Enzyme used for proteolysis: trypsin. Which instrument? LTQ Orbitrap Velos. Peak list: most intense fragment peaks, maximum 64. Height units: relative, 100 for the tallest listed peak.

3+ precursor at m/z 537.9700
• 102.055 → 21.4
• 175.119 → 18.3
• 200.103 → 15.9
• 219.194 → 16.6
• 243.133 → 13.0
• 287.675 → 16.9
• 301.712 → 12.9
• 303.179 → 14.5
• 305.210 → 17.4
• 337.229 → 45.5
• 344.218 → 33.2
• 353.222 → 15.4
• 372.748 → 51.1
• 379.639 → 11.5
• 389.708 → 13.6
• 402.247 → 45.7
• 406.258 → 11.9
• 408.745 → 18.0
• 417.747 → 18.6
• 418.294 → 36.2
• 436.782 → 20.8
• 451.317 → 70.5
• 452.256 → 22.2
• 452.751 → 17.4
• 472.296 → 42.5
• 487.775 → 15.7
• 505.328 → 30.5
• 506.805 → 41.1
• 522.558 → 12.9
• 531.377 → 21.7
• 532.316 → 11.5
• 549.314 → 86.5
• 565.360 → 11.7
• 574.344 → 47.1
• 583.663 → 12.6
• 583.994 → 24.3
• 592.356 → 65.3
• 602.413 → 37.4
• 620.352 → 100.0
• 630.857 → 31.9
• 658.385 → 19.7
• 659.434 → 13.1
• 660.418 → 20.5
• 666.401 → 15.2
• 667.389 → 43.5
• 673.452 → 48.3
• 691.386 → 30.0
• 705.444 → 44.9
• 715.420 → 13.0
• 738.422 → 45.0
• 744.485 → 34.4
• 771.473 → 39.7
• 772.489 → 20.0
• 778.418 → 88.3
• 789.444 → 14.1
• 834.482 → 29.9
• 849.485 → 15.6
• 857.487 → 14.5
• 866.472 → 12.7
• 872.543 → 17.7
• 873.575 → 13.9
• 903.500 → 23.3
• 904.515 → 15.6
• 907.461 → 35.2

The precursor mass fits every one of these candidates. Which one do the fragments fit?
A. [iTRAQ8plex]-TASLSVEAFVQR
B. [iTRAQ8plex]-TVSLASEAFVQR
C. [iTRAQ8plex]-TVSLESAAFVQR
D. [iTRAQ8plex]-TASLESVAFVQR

C. Matching b and y ions: 6 for A, 10 for B, 14 for C and 6 for D.

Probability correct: 0.99
Annotation: imm(E) = 102.055; y1 = 175.119; y2 = 303.179; whole tag = 305.210; y7(2+) = 389.708; y3 = 402.247; b1 = 406.258; b2 = 505.328; y4 = 549.314; b3-H2O = 574.344; b3 = 592.356; y5 = 620.352; y6 = 691.386; b4 = 705.444; y7 = 778.418; b5 = 834.482; b6-H2O = 903.500; y8 = 907.461